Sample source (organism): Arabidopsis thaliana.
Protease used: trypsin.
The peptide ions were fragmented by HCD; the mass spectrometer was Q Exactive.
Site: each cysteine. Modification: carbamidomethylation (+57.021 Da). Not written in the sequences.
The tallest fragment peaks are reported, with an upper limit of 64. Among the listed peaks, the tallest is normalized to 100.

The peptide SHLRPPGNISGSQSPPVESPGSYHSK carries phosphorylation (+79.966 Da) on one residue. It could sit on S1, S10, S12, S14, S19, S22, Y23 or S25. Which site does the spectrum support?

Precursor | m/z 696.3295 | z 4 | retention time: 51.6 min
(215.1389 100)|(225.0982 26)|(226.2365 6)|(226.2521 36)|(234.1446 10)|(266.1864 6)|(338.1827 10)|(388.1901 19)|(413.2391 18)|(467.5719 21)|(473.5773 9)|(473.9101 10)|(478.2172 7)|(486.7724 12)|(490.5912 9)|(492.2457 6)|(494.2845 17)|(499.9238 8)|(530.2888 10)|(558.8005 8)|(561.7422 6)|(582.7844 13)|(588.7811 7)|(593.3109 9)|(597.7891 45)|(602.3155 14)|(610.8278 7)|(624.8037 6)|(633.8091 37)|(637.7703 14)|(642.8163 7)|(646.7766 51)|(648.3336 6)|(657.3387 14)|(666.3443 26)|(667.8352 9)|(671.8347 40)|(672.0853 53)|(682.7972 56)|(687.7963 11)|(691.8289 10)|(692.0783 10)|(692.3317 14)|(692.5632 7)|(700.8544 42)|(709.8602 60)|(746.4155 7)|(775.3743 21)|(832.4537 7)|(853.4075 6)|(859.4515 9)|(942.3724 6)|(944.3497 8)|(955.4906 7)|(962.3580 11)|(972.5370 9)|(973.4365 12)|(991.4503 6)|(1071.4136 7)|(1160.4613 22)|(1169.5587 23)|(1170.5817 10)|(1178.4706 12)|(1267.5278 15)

The site is S19: SHLRPPGNISGSQSPPVES(+79.97)PGSYHSK. With the modification on S19 there is a fit to y7 2+ at 388.1901 and y7 at 775.3743; with it on S22 there is not. Localization to S19 is in line with y7 2+ at 388.1901 and y7 at 775.3743; localization to Y23 is not. The ion evidence from y12 2+ at 682.7972, b14 2+ at 709.8602 and y11 at 1267.5278 matches a modified S19 and not a modification on S14.

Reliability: confident, 99%
Peak annotations: 225.10 [b2], 234.14 [y2], 338.18 [b3], 388.19 [y7 2+], 473.58 [b14 3+], 473.91 [b14 3+ isotope], 486.77 [b9 2+], 494.28 [b4], 530.29 [b10 2+], 558.80 [b11 2+], 593.31 [b12-H2O 2+], 602.32 [b12 2+], 633.81 [y12-H3PO4 2+], 657.34 [b13-H2O 2+], 666.34 [b13 2+], 671.83 [precursor-H3PO4 4+], 672.09 [precursor-H3PO4 4+ isotope], 682.80 [y12 2+], 691.83 [precursor-H2O 4+], 692.08 [precursor-NH3 4+], 692.33 [precursor-NH3 4+ isotope], 700.85 [b14-H2O 2+], 709.86 [b14 2+], 775.37 [y7], 853.41 [y24 3+], 859.45 [b8], 942.37 [y8], 972.54 [b9], 973.44 [y9-H3PO4], 1071.41 [y9], 1169.56 [y11-H3PO4], 1267.53 [y11]